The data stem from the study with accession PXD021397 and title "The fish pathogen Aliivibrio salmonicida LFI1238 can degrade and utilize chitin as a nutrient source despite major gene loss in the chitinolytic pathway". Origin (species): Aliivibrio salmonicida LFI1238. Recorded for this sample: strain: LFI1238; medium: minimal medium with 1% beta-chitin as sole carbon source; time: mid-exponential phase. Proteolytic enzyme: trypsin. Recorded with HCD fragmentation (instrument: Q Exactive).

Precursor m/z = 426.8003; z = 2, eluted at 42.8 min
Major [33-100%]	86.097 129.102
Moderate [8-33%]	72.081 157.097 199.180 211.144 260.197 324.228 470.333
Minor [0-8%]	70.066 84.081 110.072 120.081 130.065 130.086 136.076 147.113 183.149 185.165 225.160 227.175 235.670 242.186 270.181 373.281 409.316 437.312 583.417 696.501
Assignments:
y1	147.113
y2	260.197
y3	373.281
y4	470.333
y4^2	235.670
y5	583.417
y6	696.501
b2	157.097
b3	270.181
y1-17	130.086
a2	129.102
a3	242.186
int. LP-28	183.149
int. LL-28	199.180
int. LP	211.144
int. LL	227.175
int. LLP	324.228
int. LLPL	437.312
imm P	70.066
imm V	72.081
imm K-17	84.081
imm L/I	86.097
Best match: GVLLPLLK (confidence 99%)
PTMs: none
Formula: C42H77N9O9
Precursor error: +1.9 ppm
Intensity explained: 96%
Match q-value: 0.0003
Precursor neutral mass: 851.586 Da
Residues whose order the peaks leave open: G1-V2